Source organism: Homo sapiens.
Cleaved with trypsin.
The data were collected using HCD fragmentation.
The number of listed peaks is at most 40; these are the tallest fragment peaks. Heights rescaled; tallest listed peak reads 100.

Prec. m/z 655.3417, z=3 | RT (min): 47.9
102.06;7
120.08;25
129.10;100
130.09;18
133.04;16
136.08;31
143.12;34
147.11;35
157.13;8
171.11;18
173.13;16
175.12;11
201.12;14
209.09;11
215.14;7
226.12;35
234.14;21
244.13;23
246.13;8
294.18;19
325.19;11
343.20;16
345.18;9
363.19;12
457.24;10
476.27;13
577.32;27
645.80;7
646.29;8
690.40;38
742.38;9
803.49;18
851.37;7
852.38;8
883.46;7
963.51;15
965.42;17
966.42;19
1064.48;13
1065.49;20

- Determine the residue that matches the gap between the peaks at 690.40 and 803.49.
  The gap is 113.09, which matches leucine or isoleucine (L/I), residue mass 113.08.

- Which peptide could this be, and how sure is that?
    AVNNKGSAASTC(cam)ILTIESK 99%

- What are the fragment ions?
  102.06 is imm E, 129.10 is y1-H2O+, 130.09 is y1-NH3+, 133.04 is imm C(cam), 143.12 is a2+, 147.11 is y1+, 171.11 is b2+, 234.14 is y2+, 345.18 is y3-H2O+, 363.19 is y3+, 476.27 is y4+, 577.32 is y5+, 690.40 is y6+, 742.38 is b8+, 803.49 is y7+, 963.51 is y8+

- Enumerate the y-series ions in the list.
  y1, y2, y3, y4, y5, y6, y7 and y8.

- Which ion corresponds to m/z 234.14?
  The peak at m/z 234.14 is the ion y2+, which here means the last 2 residues (SK), charge 1+.

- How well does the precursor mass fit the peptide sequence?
  Calculated m/z 655.3421 implies an error of -0.6 ppm.

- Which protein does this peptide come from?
  Nexilin (NEXN, Q0ZGT2), residues 656 to 674.